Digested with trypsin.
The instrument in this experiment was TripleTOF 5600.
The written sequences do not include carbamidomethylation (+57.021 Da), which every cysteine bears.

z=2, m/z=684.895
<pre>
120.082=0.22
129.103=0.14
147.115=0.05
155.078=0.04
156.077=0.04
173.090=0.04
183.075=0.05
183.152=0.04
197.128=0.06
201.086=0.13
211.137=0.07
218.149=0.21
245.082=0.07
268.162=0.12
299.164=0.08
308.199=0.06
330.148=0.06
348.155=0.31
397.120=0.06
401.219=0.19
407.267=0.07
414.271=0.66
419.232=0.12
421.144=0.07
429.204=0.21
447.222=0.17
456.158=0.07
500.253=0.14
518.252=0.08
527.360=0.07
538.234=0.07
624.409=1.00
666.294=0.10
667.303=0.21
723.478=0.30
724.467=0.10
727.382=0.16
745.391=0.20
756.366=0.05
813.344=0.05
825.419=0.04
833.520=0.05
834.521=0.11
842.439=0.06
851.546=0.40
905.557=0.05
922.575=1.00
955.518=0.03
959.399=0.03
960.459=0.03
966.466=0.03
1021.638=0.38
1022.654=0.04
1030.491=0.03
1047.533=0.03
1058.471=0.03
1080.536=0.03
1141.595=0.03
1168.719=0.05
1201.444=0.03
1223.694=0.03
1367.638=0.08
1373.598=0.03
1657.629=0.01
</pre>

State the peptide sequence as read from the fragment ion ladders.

Precursor record: m/z 684.895 | charge 2+ | neutral mass 1367.775 Da.

y series, C-terminal residue first, counted from water plus a proton (19.018):
y1 147.115: +128.097 = K
y2 218.149: +71.034 = A
y4 414.271: +196.122 = tentatively P + V, order unknown
y5 527.360: +113.089 = L/I
y6 624.409: +97.049 = P
y7 723.478: +99.069 = V
y8 851.546: +128.068 = Q
y9 922.575: +71.029 = A
y10 1021.638: +99.063 = V
y11 1168.719: +147.081 = F
MH+ exceeds the last y ion by 200.06, corresponding to tentatively A + E, order unknown

b series | from N-terminus | start H+ (1.007):
b2 201.086: +200.079 = tentatively A + E, order unknown
b3 348.155: +147.069 = F
b4 447.222: +99.067 = V
b5 518.252: +71.030 = A
b7 745.391: +227.139 = tentatively A + R, or L/I + N, or Q + V, order unknown
b8 842.439: +97.048 = P
b9 955.518: +113.079 = L/I

Sequence with mass gaps: [gap 200.079]FVAQVPL[gap 196.122]AK. I and L are not distinguished.

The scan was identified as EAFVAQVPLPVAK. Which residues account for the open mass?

200.079 = EA (calculated 200.080)
196.122 = PV (calculated 196.121)
The peptide's calculated mass is 1367.781 Da.

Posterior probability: 0.99
Ion assignments:
mz,ion
922.58,y9
624.41,y6
414.27,y4
851.55,y8
1021.64,y10
348.16,b3
723.48,y7
120.08,imm. F
218.15,y2
745.39,b7
447.22,b4
727.38,b7-H2O
500.25,b5-H2O
129.10,y1-H2O
201.09,b2
419.23,a4
834.52,y8-NH3
518.25,b5
527.36,y5
407.27,VPLP internal
197.13,VP internal
308.20,PLP internal
330.15,b3-H2O
842.44,b8
147.12,y1
183.08,b2-H2O
905.56,y9-NH3
1168.72,y11
173.09,a2
825.42,b8-NH3
955.52,b9